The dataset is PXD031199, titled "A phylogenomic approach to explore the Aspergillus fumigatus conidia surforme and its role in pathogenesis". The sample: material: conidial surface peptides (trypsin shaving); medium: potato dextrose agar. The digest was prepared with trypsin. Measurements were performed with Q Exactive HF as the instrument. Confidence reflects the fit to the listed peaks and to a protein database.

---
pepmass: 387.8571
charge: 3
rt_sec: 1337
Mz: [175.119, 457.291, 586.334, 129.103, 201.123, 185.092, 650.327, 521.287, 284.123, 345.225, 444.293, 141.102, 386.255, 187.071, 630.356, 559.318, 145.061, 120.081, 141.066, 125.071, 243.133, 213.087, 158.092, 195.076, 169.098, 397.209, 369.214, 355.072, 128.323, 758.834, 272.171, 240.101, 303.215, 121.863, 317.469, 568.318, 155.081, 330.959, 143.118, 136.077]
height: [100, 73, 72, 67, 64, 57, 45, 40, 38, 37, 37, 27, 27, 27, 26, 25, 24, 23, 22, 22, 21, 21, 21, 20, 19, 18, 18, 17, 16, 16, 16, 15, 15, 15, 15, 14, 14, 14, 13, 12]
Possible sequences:
1) DPADIEAM[Oxidation]KR: 99%
Formula: C47H80N14O18S
Mass error: -0.1 ppm
Explained intensity: 44%
Backbone bonds with an ion: 6 of 9
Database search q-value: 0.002
Neutral mass: 1160.549 Da
Peptide ends: one end was not made by the enzyme
Residues whose order the peaks leave open: D1-P2, D4-I5, A7-M8
Matched peaks: 175.119 -> y1 | 457.291 -> y4-CH4SO | 586.334 -> y5-CH4SO | 185.092 -> a2 | 650.327 -> y5 | 521.287 -> y4 | 284.123 -> b3 | 213.087 -> b2 | 158.092 -> y1-NH3 | 195.076 -> b2-H2O | 397.209 -> int PADI | 303.215 -> y2